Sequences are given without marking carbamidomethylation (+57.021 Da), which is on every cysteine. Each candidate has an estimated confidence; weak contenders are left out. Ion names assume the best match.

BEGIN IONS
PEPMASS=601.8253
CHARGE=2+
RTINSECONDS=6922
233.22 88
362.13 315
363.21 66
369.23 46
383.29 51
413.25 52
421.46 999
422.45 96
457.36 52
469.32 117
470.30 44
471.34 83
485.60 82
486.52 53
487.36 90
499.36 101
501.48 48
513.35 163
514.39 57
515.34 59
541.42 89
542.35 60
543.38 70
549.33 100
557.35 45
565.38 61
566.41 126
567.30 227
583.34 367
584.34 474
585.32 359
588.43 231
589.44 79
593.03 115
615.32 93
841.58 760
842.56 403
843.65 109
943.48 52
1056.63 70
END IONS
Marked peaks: 487.36 y4; 588.43 y5 +T; 841.58 y8 +PGV; 421.46 y8(2+); 233.22 b2 +(+27.99)-GF; 362.13 b3 +E; 615.32 b6 +PGV; 943.48 b9 +TNI; 1056.63 b10 +L; 469.32 y4-18; 593.03 prec-18(2+); 363.21 b3 13C; 589.44 y5 13C; 842.56 y8 13C
Best candidate: (+27.99)-GFEPGVTNILK
Assignment confidence: likely, 80%
Lower-ranked matches: n/a

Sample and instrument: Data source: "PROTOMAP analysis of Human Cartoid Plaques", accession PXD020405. The specimen is from Homo sapiens. The study compares the proteome of ruptured (ulcerated) regions of human carotid atherosclerotic plaques with stable plaque tissue from the same specimens, using the PROTOMAP approach. Recorded for this sample: material: carotid atherosclerotic plaque tissue; clinical group: carotid atherosclerosis; method: SDS-PAGE in-gel tryptic digest, label-free LC-MS/MS; fraction: gel band 7. The proteins were cleaved with trypsin. MS2 fragmentation method: CID. Expect fragment mass errors of up to 0.5 m/z.